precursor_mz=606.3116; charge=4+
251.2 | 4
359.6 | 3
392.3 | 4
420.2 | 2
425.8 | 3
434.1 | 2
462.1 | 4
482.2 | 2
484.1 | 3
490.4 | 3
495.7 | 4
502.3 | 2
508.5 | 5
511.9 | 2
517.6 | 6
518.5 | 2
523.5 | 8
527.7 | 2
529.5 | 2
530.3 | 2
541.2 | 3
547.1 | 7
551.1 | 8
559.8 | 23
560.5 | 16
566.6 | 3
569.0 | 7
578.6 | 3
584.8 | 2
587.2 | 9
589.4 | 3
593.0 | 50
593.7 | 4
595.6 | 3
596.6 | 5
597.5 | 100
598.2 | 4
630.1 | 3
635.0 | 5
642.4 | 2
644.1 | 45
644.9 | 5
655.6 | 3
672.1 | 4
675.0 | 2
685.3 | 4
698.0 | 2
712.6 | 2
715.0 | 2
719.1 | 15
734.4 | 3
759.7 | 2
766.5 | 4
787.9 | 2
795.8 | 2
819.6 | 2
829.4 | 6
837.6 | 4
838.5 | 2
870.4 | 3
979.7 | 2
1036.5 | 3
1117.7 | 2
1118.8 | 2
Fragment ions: 251.2 b2 | 559.8 y10-H2O 2+ | 587.2 b11 2+ | 644.1 b12 2+ | 719.1 y20-H2O 3+ or y20-NH3 3+ | 766.5 y6 | 837.6 y7 | 838.5 y7 M+1
Peptide: LHTAGRDDLPPIPTTATYEPEK - 99%
PTMs: none
Formula: C107H168N28O36
Theoretical neutral mass: 2421.2176 Da
Precursor mass error: -0.1 ppm
Bonds covered: 5 of 21
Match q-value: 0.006
Protein: pyruvate dehydrogenase (acetyl-transferring) (Tb10.389.0890, Q388X3)
Residues: 25-46
Organism: Trypanosoma brucei
Measured neutral mass: 2421.217 Da

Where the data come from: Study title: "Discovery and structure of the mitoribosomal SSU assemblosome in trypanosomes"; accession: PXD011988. Taxonomy: Trypanosoma brucei brucei TREU927. Affinity-purified small subunit assembly intermediate of the Trypanosoma brucei mitochondrial ribosome was analysed by LC-MS/MS to inventory mitoribosomal proteins and maturation factors. The inventory supported a cryo-EM structure. No comparison groups are designed. The proteins were cleaved with trypsin. Acquired on LTQ Orbitrap Elite. MS2 resolution: low (0.5 m/z tolerance).